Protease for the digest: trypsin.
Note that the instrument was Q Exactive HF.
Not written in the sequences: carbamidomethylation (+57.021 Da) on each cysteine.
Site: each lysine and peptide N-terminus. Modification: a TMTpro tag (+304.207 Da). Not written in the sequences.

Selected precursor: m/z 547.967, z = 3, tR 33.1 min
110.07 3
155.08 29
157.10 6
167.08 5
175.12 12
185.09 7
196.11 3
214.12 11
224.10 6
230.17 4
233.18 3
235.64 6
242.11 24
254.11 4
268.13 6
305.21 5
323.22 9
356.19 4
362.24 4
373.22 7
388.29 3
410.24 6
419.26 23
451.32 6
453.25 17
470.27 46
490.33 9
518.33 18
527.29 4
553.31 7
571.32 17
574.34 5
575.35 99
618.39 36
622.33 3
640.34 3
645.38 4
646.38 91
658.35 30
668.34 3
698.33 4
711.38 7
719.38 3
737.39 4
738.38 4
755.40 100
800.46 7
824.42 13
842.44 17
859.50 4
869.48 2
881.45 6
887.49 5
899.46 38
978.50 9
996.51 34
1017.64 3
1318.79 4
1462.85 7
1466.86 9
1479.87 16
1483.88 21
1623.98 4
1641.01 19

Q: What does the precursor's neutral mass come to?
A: The m/z less the proton mass (1.00728), all multiplied by 3, is 1640.879 Da.

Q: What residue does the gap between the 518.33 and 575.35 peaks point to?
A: The spacing comes out at 57.02. That corresponds to glycine (G), residue mass 57.02.

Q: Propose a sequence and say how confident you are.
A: GGVGAPGSPSTPPTR [99%]

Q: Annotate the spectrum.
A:
- 755.40: y7+
- 575.35: b4+
- 646.38: b5+
- 470.27: y4+
- 899.46: y9+
- 618.39: a5+
- 996.51: y10+
- 658.35: y6+
- 155.08: int. PG
- 242.11: int. PGS
- 419.26: b2+
- 518.33: b3+
- 571.32: y5+
- 453.25: y4-NH3+
- 842.44: y8+
- 824.42: y8-H2O+
- 175.12: y1+
- 214.12: int. GVG
- 490.33: a3+
- 978.50: y10-H2O+
- 800.46: b7+
- 553.31: y5-H2O+
- 373.22: y3+
- 185.09: int. SP
- 157.10: int. GV
- 224.10: int. PGS-H2O
- 881.45: y9-H2O+
- 235.64: y4++
- 887.49: b8+
- 167.08: int. SP-H2O
- 305.21: tag ion
- 859.50: a8+
- 362.24: b1+
- 356.19: y3-NH3+
- 737.39: y7-H2O+
- 738.38: y7-NH3+
- 640.34: y6-H2O+
- 869.48: b8-H2O+

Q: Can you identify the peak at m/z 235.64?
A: Peak m/z 235.64 -> y4++: the last 4 residues (PPTR), charge 2+.

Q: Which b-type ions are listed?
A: b1, b2, b3, b4, b5, b7 and b8.

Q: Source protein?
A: Protein phosphatase 1H (Ppm1h, Q5M821), residues 213 to 227.